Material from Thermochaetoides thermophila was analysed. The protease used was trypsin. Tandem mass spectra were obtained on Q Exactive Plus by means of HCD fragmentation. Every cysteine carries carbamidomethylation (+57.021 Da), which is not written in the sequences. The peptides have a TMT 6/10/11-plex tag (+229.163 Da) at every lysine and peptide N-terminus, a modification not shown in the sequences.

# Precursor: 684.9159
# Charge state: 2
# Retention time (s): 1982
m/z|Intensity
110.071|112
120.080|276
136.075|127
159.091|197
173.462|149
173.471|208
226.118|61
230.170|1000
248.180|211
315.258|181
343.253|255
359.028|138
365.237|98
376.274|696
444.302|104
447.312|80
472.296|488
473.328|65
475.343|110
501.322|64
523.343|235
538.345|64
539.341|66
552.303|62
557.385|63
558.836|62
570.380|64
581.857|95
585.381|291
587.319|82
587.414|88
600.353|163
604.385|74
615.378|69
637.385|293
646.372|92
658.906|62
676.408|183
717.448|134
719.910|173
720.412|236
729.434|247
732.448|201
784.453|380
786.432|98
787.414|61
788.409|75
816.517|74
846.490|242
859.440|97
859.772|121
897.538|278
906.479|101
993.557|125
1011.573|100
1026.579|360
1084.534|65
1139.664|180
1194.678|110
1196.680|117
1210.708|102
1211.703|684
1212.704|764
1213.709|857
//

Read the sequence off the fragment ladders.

Since the precursor at m/z 684.9159 has charge 2+, its neutral mass is 1367.817 Da.

The y series is read from the C-terminus and starts from water plus a proton (19.018):
y1 376.274: +357.256 = K(+229.16)
y2 523.343: +147.069 = F
y3 637.385: +114.042 = N
y4 784.453: +147.068 = F
y5 897.538: +113.085 = L/I
y6 1026.579: +129.041 = E
Intact peptide (MH+) less the final y ion: 342.25 = L/I with the terminal +229.16

In the b series, reading runs from the N-terminus and begins at a proton (1.007):
b1 343.253: +342.246 = L/I with the terminal +229.16
b2 472.296: +129.043 = E
b3 585.381: +113.085 = L/I
b4 732.448: +147.067 = F
b5 846.490: +114.042 = N
b6 993.557: +147.067 = F
Last b ion to MH+ minus water: 357.26 = K(+229.16)

The matched peptide is LELFNFK, calculated mass 1367.822 Da. The ladders do not distinguish L from I.

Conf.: 99%
Labelled peaks: 376.274 -> y1; 523.343 -> y2; 637.385 -> y3; 784.453 -> y4; 897.538 -> y5; 1026.579 -> y6; 343.253 -> b1; 472.296 -> b2; 585.381 -> b3; 732.448 -> b4; 846.490 -> b5; 993.557 -> b6; 315.258 -> a1; 444.302 -> a2; 557.385 -> a3; 676.408 -> precursor-NH3 2+; 120.080 -> Imm-F; 230.170 -> intact tag